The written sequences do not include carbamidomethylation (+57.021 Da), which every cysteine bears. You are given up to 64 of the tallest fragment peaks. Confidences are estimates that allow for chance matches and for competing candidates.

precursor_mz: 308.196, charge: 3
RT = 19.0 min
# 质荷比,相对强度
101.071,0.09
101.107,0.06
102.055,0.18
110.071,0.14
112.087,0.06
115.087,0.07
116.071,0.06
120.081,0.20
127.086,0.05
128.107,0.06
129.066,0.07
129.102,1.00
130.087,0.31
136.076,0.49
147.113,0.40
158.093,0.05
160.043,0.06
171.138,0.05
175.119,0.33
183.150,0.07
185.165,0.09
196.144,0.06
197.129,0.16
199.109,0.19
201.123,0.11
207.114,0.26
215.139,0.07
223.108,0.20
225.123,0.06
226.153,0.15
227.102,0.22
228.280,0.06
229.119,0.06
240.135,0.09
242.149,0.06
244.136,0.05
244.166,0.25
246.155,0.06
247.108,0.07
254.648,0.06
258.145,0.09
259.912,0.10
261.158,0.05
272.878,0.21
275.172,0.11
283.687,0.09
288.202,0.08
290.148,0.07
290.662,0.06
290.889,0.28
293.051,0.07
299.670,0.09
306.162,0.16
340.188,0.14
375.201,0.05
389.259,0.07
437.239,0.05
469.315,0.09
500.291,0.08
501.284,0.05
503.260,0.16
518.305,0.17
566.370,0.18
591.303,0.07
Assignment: KVEPPKPK
Probability correct: 0.95
PTMs: none; Calculated monoisotopic mass: 921.5648 Da; Bond coverage: 4 of 7; Residues whose order the peaks leave open: K1-E3, P5-K6
Peak identities: y1 at 147.113; y2 at 244.166; y4 at 469.315; y5 at 566.370; y5^2 at 283.687; y1-H2O at 129.102; y1-NH3 at 130.087; y2-H2O at 226.153; y5-NH3^2 at 275.172; b3-NH3 at 340.188; b4-NH3 at 437.239; a1 at 101.107; immonium E at 102.055

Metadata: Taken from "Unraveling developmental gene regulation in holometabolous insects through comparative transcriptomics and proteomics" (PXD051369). The biological material was derived from Bombyx mori. The peptides result from digestion with trypsin. The peptide ions were fragmented by HCD; the mass spectrometer was Orbitrap Exploris 480.